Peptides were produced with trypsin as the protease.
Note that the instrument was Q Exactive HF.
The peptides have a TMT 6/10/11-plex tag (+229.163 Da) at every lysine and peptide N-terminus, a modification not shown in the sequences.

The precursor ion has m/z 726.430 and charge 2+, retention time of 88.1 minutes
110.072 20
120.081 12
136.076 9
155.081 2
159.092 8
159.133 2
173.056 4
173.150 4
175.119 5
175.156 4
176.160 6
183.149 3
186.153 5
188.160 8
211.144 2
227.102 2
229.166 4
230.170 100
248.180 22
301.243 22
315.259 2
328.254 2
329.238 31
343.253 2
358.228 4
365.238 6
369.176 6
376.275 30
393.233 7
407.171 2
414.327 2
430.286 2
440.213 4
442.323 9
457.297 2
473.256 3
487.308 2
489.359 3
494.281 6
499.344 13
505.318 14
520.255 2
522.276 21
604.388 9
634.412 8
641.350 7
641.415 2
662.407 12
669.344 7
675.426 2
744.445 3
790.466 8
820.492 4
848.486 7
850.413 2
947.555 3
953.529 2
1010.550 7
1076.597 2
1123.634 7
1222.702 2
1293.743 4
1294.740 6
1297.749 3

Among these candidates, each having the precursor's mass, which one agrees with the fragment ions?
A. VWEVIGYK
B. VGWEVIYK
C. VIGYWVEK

It's C: VIGYWVEK. The b and y ions that match come to 4 for A, 4 for B and 14 for C.

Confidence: 0.99
Peak labels: 136.08 is Y immonium | 159.09 is W immonium | 230.17 is whole tag | 301.24 is a1 | 329.24 is b1 | 376.28 is y1 | 407.17 is internal GYW | 414.33 is a2 | 442.32 is b2 | 487.31 is y2-H2O | 499.34 is b3 | 505.32 is y2 | 520.26 is internal IGYW | 604.39 is y3 | 634.41 is a4 | 662.41 is b4 | 790.47 is y4 | 820.49 is a5 | 848.49 is b5 | 947.56 is b6 | 953.53 is y5 | 1010.55 is y6 | 1076.60 is b7 | 1123.63 is y7